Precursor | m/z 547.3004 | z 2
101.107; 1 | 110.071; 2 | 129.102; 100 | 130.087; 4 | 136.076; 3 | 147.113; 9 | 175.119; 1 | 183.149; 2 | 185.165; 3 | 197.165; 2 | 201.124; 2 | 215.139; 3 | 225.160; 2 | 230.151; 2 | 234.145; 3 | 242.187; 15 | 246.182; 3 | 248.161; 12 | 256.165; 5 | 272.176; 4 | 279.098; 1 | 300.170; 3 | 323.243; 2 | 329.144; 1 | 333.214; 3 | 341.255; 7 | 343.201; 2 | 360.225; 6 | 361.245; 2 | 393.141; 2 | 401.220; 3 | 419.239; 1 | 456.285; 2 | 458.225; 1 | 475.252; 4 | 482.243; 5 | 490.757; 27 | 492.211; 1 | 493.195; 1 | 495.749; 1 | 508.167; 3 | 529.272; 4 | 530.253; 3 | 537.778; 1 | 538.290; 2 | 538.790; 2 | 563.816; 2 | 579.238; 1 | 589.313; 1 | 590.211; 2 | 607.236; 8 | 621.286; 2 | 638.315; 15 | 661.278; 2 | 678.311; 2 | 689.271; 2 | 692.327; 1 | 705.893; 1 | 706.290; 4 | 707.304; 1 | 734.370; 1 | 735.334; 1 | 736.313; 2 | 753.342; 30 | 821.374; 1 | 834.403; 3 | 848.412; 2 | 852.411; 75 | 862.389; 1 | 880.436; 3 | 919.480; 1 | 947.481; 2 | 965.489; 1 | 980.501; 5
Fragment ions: 101.107 imm. K, 129.102 y1-18, 130.087 y1-17, 136.076 imm. Y, 147.113 y1, 225.160 b2-17, 242.187 b2, 246.182 y2, 279.098 int(DY), 323.243 b3-18, 329.144 int(DNV), 341.255 b3, 343.201 y3-17, 360.225 y3, 393.141 int(YDN), 456.285 b4, 458.225 y4-17, 475.252 y4, 482.243 y8-17^2, 490.757 y8^2, 492.211 int(YDNV), 493.195 int(VDYD), 508.167 int(DYDN), 538.290 precursor-18^2, 538.790 precursor-17^2, 621.286 y5-17, 638.315 y5, 734.370 b6, 735.334 y6-18, 736.313 y6-17, 753.342 y6, 834.403 y7-18, 848.412 b7, 852.411 y7, 947.481 b8, 980.501 y8
Best candidate: LKVDYDNVK
Estimated confidence: very strong, 99%
Competing matches: -
PTMs: none; Elemental formula: C49H80N12O16; Theoretical neutral mass: 1092.5815 Da; Mass error: +4.3 ppm; Share of listed intensity explained: 78%; Protein match: ATPase AAA-2 domain protein (Celly_2413, F0RHG4); Location: 132-140; Organism: Cellulophaga lytica; Observed mass: 1092.586 Da; Order not fixed by the main ion series: none

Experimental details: Organisms in this study: Cellulophaga lytica and Pseudosulfitobacter pseudonitzschiae. The protein sample was treated with trypsin for digestion. The peptide ions were fragmented by HCD; the mass spectrometer was Orbitrap Exploris 480.